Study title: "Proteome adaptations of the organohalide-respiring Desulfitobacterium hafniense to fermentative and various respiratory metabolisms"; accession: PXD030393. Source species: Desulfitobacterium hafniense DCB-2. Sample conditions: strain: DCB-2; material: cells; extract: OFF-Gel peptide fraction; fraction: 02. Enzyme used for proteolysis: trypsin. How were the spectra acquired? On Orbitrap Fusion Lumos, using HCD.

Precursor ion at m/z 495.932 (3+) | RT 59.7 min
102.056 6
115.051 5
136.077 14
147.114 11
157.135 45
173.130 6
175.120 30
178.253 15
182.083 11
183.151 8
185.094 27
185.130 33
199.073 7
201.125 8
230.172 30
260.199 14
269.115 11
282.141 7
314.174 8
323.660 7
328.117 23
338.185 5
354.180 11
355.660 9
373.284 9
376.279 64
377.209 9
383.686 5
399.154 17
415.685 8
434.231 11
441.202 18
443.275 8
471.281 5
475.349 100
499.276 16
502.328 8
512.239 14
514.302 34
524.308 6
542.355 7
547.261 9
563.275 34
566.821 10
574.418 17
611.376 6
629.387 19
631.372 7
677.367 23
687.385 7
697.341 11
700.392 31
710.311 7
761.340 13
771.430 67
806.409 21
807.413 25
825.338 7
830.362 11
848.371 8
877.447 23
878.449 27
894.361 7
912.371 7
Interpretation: (tmt)-M(ox)GEM(ox)DSVVK(tmt) (0.99)
Calculated monoisotopic mass: 1484.7620 Da
Backbone bonds with an ion: 8 of 8
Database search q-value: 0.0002
Source protein: Methyl-accepting chemotaxis sensory transducer (Dhaf_0283, B8G0T2)
Position in protein: 430-438
Protein's organism: Desulfitobacterium hafniense
Neutral mass: 1484.774 Da
Stretches of unproven order: none
Labelled peaks:
102.06  imm. E
230.17  whole tag
376.28  y1
377.21  b1
434.23  b2
475.35  y2
499.28  b3-CH4SO
563.28  b3
574.42  y3
710.31  b4
761.34  b5-CH4SO
825.34  b5
848.37  b6-CH4SO
894.36  b6-H2O
912.37  b6